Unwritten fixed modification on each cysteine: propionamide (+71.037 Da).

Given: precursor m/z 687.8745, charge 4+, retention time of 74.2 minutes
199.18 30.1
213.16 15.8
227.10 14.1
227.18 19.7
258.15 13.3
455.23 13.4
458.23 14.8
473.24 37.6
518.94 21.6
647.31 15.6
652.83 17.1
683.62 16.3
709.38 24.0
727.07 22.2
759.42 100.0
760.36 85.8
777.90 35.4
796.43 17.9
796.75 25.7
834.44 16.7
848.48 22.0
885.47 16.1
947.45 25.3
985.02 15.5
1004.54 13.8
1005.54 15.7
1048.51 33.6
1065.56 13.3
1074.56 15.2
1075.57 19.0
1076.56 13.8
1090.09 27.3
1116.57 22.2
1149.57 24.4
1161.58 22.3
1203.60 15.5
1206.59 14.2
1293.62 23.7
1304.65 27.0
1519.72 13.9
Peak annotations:
* 227.10 = int. EP
* 258.15 = y2-H2O
* 455.23 = b4-H2O
* 473.24 = b4
* 518.94 = y13+++
* 652.83 = y11++
* 683.62 = precursor-NH3++++
* 709.38 = y12++
* 727.07 = y19+++
* 759.42 = y20+++
* 777.90 = y13++
* 834.44 = y14++
* 985.02 = y17++
* 1090.09 = y19++
* 1116.57 = y9
* 1203.60 = y10
* 1304.65 = y11
Call: NTKEPPLSLTIHLTSPVVREEMEK (prob. 90%)
Modified residues: none | Formula: C120H202N32O39S | Calculated mass: 2747.4528 Da | Error: +5.9 ppm | Matched intensity: 46% | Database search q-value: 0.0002 | Precursor neutral mass: 2747.469 Da | Order taken from the database: N1-E4, P6-L7, S8-T10, P16-K24

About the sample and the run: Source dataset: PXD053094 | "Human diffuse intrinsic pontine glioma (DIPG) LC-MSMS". The material is from Homo sapiens. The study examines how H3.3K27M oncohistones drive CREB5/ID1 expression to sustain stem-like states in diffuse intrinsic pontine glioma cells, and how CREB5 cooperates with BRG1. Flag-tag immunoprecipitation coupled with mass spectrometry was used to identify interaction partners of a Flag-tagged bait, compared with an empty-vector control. Sample conditions: material: anti-Flag immunoprecipitate from whole-cell lysate; extract: Flag affinity pull-down, SDS-PAGE gel bands. Cleaved with trypsin. Instrument used: Q Exactive HF. Fragmentation used: HCD.